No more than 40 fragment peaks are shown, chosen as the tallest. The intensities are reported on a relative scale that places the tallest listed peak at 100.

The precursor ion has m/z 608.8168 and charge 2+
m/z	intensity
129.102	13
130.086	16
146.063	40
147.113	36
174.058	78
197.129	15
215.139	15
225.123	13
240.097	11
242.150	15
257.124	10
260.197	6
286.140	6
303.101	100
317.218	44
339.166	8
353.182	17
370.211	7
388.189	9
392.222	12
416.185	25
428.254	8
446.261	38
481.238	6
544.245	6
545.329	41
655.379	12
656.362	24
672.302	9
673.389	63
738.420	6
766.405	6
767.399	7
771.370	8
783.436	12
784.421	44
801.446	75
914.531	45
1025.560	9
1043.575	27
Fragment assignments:
m/z 129.102: y1-H2O
m/z 130.086: y1-NH3
m/z 146.063: a1
m/z 147.113: y1
m/z 174.058: b1
m/z 242.150: int. LQ
m/z 257.124: int. QQ
m/z 260.197: y2
m/z 286.140: int. VEG
m/z 303.101: b2
m/z 317.218: y3
m/z 370.211: int. LQQ
m/z 388.189: a3
m/z 392.222: y7-H2O^2
m/z 416.185: b3
m/z 428.254: y4-H2O
m/z 446.261: y4
m/z 544.245: b4
m/z 545.329: y5
m/z 655.379: y6-H2O
m/z 656.362: y6-NH3
m/z 672.302: b5
m/z 673.389: y6
m/z 771.370: b6
m/z 783.436: y7-H2O
m/z 784.421: y7-NH3
m/z 801.446: y7
m/z 914.531: y8
m/z 1025.560: y9-H2O
m/z 1043.575: y9
Ranked matches:
1. [Acetyl]-MELQQVEGLK: 99%
Calculated mass: 1215.6169 Da
Matched intensity: 89%
Residues the ladder does not order: none

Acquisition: Organism(s): Homo sapiens. Enzyme: trypsin. Fragmentation used: HCD.